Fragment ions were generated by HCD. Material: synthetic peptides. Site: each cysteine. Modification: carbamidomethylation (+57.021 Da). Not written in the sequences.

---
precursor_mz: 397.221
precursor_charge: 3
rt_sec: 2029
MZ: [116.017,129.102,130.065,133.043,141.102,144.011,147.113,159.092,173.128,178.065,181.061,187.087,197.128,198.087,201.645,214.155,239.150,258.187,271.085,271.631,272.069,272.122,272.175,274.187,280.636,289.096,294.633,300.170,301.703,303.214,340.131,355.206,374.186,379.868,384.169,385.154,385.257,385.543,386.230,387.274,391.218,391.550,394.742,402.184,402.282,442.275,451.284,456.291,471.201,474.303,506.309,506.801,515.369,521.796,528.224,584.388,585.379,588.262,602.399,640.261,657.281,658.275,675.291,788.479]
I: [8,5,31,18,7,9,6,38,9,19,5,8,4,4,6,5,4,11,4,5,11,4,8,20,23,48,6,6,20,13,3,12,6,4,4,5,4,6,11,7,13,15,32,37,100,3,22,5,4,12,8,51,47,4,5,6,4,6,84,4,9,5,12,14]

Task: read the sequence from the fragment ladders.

At charge 3+, a precursor m/z of 397.221 gives a neutral mass of 1188.641 Da.

y ladder, starting at 19.018 for water plus a proton, read from the C-terminus:
y1 147.113: +128.095 = K
y2 303.214: +156.101 = R
y3 402.282: +99.068 = V
y4 515.369: +113.087 = L/I
y5 602.399: +87.030 = S
y6 788.479: +186.080 = W
Between the last y ion and the whole peptide (MH+): 401.17 = an unresolved gap

b ions, from the N-terminus, starting at a proton (1.007):
b2 289.096: +288.089 = a mass that would fit C(+57.02) + Q
b3 402.184: +113.088 = L/I
b4 588.262: +186.078 = W
b5 675.291: +87.029 = S

Reading, N- to C-terminus: [gap 288.089]LWSLVRK (unresolved stretches are given as masses). Mass does not tell L from I, so L stands for either.

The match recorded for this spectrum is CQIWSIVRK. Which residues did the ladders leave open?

288.089 Da is C[+57.0215]Q, whose residues add up to 288.089.
The whole peptide comes to 1188.644 Da, against 1188.641 measured.

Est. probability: 99%
Peak annotations: 402.282 (y3), 602.399 (y5), 506.801 (y8-17(2+)), 289.096 (b2), 515.369 (y4), 159.092 (immonium W), 402.184 (b3), 394.742 (y6(2+)), 451.284 (y7(2+)), 301.703 (y5(2+)), 133.043 (a1), 391.550 (precursor-17(3+)), 788.479 (y6), 391.218 (precursor-18(3+)), 303.214 (y2), 675.291 (b5), 272.069 (b2-17), 386.230 (y6-17(2+)), 258.187 (y4(2+)), 657.281 (b5-18), 506.309 (y8-18(2+)), 272.175 (int. IW-28), 300.170 (int. IW), 584.388 (y5-18), 147.113 (y1), 588.262 (b4), 201.645 (y3(2+)), 374.186 (a3), 129.102 (y1-18), 456.291 (int. SIVR), 385.154 (b3-17), 385.257 (y3-17), 271.085 (b2-18), 384.169 (b3-18), 442.275 (y7-18(2+))